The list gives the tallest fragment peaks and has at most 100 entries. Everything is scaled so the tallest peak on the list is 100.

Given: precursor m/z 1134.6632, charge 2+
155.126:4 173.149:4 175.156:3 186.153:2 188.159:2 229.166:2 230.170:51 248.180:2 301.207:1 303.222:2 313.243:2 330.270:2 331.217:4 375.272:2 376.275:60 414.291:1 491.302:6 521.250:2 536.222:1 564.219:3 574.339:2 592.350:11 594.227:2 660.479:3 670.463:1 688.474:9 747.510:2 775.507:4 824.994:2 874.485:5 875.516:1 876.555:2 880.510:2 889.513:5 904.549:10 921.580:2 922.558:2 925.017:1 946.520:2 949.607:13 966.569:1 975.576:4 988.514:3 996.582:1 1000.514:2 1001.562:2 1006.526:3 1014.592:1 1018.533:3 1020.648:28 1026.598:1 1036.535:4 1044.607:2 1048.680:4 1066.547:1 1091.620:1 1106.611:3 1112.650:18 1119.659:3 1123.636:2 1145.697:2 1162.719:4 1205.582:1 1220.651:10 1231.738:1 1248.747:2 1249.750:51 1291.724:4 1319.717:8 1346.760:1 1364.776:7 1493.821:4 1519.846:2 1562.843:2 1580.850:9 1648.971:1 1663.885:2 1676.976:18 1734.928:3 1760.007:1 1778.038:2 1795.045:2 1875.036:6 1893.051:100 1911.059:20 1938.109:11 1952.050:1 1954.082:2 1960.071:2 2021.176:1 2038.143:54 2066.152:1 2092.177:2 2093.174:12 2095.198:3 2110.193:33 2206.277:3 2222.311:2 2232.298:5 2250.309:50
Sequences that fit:
#1 (tmt)-TK(tmt)SEDSNVK(tmt)TDK(tmt) - 99%
Mods: a TMT 6/10/11-plex tag on the N-terminus, a TMT 6/10/11-plex tag on K2, a TMT 6/10/11-plex tag on K9 and a TMT 6/10/11-plex tag on K12
Elemental formula: C86[13C]16H174N20[15N]4O32
Theoretical neutral mass: 2267.3144 Da
Error: -1.1 ppm
Explained intensity: 57%
Bond coverage: 11 of 11
Measured neutral mass: 2267.312 Da
Stretches of unproven order: none
Labelled peaks:
mz,ion
230.170,cleaved tag
303.222,a(1)
331.217,b(1)
376.275,y(1)
491.302,y(2)
574.339,y(3)-H2O
592.350,y(3)
660.479,a(2)
670.463,b(2)-H2O
688.474,b(2)
747.510,a(3)
775.507,b(3)
876.555,a(4)
880.510,b(10)-H2O++
889.513,b(10)++
904.549,b(4)
949.607,y(4)
1001.562,b(5)-H2O
1048.680,y(5)
1106.611,b(6)
1145.697,y(6)-NH3
1162.719,y(6)
1220.651,b(7)
1231.738,y(7)-H2O
1249.750,y(7)
1291.724,a(8)
1319.717,b(8)
1346.760,y(8)-H2O
1364.776,y(8)
1493.821,y(9)
1562.843,y(10)-H2O
1580.850,y(10)
1648.971,a(9)
1676.976,b(9)
1760.007,b(10)-H2O
1778.038,b(10)
1875.036,b(11)-H2O
1893.051,b(11)
1938.109,y(11)

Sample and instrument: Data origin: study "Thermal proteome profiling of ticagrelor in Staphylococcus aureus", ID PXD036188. Species: Staphylococcus aureus. Digested with trypsin. MS instrument: Q Exactive.